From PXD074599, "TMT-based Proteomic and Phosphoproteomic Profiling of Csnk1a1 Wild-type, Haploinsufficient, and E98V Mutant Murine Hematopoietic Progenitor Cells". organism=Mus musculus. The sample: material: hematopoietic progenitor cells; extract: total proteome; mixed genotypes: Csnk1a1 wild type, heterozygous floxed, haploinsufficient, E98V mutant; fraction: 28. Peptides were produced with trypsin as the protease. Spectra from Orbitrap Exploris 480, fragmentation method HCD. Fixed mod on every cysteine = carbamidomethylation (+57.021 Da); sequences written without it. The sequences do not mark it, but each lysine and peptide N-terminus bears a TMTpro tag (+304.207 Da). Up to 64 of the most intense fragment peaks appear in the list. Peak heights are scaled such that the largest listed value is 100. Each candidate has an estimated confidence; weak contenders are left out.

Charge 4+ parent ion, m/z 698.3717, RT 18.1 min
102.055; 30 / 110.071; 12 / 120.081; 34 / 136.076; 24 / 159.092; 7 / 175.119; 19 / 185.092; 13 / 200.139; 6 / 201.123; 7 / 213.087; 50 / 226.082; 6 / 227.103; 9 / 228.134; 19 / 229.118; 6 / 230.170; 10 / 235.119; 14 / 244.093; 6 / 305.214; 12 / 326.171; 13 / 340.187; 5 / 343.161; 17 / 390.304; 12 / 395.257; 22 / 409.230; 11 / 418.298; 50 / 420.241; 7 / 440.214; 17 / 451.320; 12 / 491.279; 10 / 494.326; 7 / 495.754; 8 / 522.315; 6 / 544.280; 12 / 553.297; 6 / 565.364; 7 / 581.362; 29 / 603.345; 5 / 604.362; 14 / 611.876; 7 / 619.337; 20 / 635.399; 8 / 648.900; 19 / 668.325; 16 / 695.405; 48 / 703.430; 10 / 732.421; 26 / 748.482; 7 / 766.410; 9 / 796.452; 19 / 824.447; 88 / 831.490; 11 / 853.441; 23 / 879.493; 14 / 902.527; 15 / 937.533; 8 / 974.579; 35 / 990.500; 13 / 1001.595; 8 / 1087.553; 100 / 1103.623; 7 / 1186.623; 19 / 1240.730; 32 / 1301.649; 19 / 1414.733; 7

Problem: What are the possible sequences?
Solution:
  IYNEIPDINLDVPHSYSVLER 0.99

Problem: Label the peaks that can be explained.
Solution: 102.055 (Imm-E); 110.071 (Imm-H); 136.076 (Imm-Y); 175.119 (y1); 185.092 (internal PD-CO); 200.139 (internal IN-CO); 201.123 (internal DI-CO); 213.087 (internal PD); 226.082 (internal NE-H2O); 228.134 (internal IN); 229.118 (internal DI); 235.119 (internal PH); 244.093 (internal NE); 305.214 (tag ion); 326.171 (internal IPD); 340.187 (internal EIP); 343.161 (internal DIN); 390.304 (a1); 418.298 (b1); 440.214 (internal PDIN); 495.754 (y8++); 544.280 (y9++); 553.297 (internal PDINL); 581.362 (b2); 603.345 (y5); 668.325 (internal PDINLD); 695.405 (b3); 766.410 (y6); 796.452 (a4); 824.447 (b4); 853.441 (y7); 937.533 (b5); 990.500 (y8); 1087.553 (y9); 1186.623 (y10); 1301.649 (y11); 1414.733 (y12)